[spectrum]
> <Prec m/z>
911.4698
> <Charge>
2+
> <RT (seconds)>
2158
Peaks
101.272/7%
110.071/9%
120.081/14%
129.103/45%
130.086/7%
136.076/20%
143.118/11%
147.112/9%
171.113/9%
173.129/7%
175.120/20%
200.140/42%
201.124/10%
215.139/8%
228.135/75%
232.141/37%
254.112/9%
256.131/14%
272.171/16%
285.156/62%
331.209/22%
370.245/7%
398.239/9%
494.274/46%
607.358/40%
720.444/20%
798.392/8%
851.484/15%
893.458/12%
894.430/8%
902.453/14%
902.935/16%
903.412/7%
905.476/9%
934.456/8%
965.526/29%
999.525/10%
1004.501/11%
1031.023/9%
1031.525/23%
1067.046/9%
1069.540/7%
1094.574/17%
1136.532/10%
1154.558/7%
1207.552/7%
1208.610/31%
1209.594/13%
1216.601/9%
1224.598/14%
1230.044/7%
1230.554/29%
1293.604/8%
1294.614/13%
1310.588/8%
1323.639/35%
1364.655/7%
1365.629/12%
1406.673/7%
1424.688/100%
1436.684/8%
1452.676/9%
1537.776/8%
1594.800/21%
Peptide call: NLGITDNENMILYVGR
Conf.: almost certain
Alternatives: none
Mods: none
Chemical formula: C78H128N22O26S
Theoretical neutral mass: 1820.9091 Da
Cleavages seen: 14 of 15
Protein's organism: Methanococcus maripaludis
Precursor neutral mass: 1820.925 Da
Residues whose order the peaks leave open: N1-L2
Peak annotations:
  136.076 immonium Y
  143.118 LG-CO internal
  171.113 LG internal
  175.120 y1
  200.140 a2
  215.139 IT internal
  228.135 b2
  232.141 y2
  285.156 b3
  331.209 y3
  370.245 a4
  398.239 b4
  494.274 y4
  607.358 y5
  720.444 y6
  851.484 y7
  902.453 precursor-H2O^2+
  965.526 y8
  1094.574 y9
  1208.610 y10
  1323.639 y11
  1406.673 y12-H2O
  1424.688 y12
  1537.776 y13
  1594.800 y14

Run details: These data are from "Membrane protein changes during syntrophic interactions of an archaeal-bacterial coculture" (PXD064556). Organisms in this study: Nitratidesulfovibrio vulgaris str. Hildenborough and Methanococcus maripaludis S2. Digestion enzyme: trypsin. Tandem mass spectra were obtained on Orbitrap Exploris 480 by means of HCD fragmentation.